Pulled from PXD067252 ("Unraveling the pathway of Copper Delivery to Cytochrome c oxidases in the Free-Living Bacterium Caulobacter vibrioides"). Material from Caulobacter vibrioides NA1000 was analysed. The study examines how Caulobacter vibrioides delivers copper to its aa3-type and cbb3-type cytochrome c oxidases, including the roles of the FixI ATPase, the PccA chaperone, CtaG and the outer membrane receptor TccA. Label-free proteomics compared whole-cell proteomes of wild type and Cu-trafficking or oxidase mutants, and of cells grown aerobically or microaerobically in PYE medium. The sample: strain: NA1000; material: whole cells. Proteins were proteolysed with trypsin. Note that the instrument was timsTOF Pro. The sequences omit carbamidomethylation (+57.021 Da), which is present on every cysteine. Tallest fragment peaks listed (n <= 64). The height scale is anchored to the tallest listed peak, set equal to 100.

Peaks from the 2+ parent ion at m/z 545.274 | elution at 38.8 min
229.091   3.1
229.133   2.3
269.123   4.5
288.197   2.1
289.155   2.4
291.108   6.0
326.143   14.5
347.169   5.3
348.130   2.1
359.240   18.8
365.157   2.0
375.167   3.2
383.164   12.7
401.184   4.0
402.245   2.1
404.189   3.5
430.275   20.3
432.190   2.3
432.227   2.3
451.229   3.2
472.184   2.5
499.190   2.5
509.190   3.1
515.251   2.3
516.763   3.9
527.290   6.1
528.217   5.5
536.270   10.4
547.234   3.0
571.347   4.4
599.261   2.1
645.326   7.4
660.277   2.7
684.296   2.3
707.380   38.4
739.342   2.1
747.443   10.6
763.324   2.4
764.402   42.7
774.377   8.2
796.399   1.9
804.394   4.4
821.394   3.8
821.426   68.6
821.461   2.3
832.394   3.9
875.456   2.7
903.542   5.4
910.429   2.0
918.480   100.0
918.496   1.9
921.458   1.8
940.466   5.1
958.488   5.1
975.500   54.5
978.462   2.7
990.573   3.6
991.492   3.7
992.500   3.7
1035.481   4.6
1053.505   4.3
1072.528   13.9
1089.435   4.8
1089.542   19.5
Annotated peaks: [(359.240, "y3"), (430.275, "y4"), (707.380, "y6"), (764.402, "y7"), (821.426, "y8"), (918.480, "y9"), (975.500, "y10"), (516.763, "y11²⁺"), (269.123, "b4"), (326.143, "b5"), (383.164, "b6"), (660.277, "b8"), (527.290, "y5-NH3"), (804.394, "y8-NH3"), (451.229, "y9-NH3²⁺"), (958.488, "y10-NH3"), (365.157, "b6-H2O"), (528.217, "b7-H2O"), (536.270, "precursor-H2O²⁺"), (1089.542, "precursor"), (375.167, "PGGY internal")]
Interpretation: GGGPGGYNAAIR
Chance of being right: 0.99
Molecular formula: C46H72N16O15 | Calculated mass: 1088.5363 Da | Share of listed intensity explained: 73% | Backbone bonds with an ion: 8 of 11 | From protein: Dihydrolipoyl dehydrogenase (CCNA_00346, A0A0H3C3C8) | Order not fixed by the main ion series: Y7-N8, A10-R12